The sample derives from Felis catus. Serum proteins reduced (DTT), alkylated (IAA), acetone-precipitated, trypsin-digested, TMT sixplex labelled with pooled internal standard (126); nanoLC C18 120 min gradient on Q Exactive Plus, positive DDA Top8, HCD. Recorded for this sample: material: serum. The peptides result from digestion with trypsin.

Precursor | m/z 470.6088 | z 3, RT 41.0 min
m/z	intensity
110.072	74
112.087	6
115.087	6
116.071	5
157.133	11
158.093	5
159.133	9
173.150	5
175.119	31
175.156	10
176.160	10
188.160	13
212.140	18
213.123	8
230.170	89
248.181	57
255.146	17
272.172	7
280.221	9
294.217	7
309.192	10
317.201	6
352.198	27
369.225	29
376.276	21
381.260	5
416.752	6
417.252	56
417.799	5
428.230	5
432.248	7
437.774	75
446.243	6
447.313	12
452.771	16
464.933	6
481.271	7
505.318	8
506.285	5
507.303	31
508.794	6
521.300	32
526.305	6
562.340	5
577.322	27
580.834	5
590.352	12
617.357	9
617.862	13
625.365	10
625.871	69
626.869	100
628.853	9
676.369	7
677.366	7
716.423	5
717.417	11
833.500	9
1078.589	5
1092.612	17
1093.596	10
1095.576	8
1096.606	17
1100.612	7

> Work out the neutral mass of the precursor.
Mass (neutral) 1408.805 Da, computed as (m/z − 1.00728) × 3.

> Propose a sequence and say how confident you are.
(+229.16)-K(+229.16)MDAHPPR - 0.99

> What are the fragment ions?
110.072 -> Imm-H, 112.087 -> Imm-R-NH3, 158.093 -> y1-NH3+, 175.119 -> y1+, 230.170 -> cleaved tag, 255.146 -> y2-NH3+, 272.172 -> y2+, 294.217 -> b1++, 352.198 -> y3-NH3+, 369.225 -> y3+, 417.252 -> b3++, 452.771 -> b4++, 464.933 -> p-NH3+++, 506.285 -> y4+, 521.300 -> b5++, 577.322 -> y5+, 833.500 -> b3+

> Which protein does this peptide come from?
Gelsolin (GSN, Q3SX14, Bos taurus), residues 610 to 617; the same sequence is also encoded elsewhere (other genes: 1).

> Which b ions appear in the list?
b1, b3, b4 and b5.

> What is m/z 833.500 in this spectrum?
m/z 833.500 is assigned as b3+, that is, the first 3 residues (KMD), charge 1+.

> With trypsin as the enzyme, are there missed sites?
1; cleavage was missed after K1.